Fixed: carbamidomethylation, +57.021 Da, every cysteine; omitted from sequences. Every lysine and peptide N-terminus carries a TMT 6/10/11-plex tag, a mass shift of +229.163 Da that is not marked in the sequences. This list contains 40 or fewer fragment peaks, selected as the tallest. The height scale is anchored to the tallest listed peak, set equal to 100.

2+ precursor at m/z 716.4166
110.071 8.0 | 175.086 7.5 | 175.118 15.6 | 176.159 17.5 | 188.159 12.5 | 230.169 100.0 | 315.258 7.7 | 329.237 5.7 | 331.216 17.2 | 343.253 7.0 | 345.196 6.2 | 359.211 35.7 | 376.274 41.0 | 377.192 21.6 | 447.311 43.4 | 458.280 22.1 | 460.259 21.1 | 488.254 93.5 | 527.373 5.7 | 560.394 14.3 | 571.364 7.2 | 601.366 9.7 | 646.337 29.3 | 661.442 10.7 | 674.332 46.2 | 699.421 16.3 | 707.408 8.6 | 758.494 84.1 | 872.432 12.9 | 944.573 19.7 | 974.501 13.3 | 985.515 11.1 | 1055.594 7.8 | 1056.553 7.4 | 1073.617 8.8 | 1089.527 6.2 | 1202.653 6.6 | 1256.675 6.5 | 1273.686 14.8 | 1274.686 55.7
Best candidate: EEWPTIAK (99%)
Monoisotopic mass: 1430.8175 Da
Cleavages seen: 7 of 7
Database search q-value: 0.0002
Species: Nematostella vectensis
Observed mass: 1430.819 Da
Matched peaks:
110.071 8.0 = ? | 175.086 7.5 = ? | 175.118 15.6 = ? | 176.159 17.5 = ? | 188.159 12.5 = ? | 230.169 100.0 = whole tag | 315.258 7.7 = ? | 329.237 5.7 = ? | 331.216 17.2 = a1 | 343.253 7.0 = ? | 345.196 6.2 = ? | 359.211 35.7 = b1 | 376.274 41.0 = y1 | 377.192 21.6 = ? | 447.311 43.4 = y2 | 458.280 22.1 = ? | 460.259 21.1 = a2 | 488.254 93.5 = b2 | 527.373 5.7 = ? | 560.394 14.3 = y3 | 571.364 7.2 = ? | 601.366 9.7 = ? | 646.337 29.3 = a3 | 661.442 10.7 = y4 | 674.332 46.2 = b3 | 699.421 16.3 = ? | 707.408 8.6 = parent-H2O++ | 758.494 84.1 = y5 | 872.432 12.9 = b5 | 944.573 19.7 = y6 | 974.501 13.3 = ? | 985.515 11.1 = b6 | 1055.594 7.8 = ? | 1056.553 7.4 = b7 | 1073.617 8.8 = y7 | 1089.527 6.2 = ? | 1202.653 6.6 = ? | 1256.675 6.5 = ? | 1273.686 14.8 = ? | 1274.686 55.7 = ?

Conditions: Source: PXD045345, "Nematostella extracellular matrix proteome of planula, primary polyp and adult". The sample material stems from Nematostella vectensis. Digestion was done with trypsin. Data acquired on Q Exactive.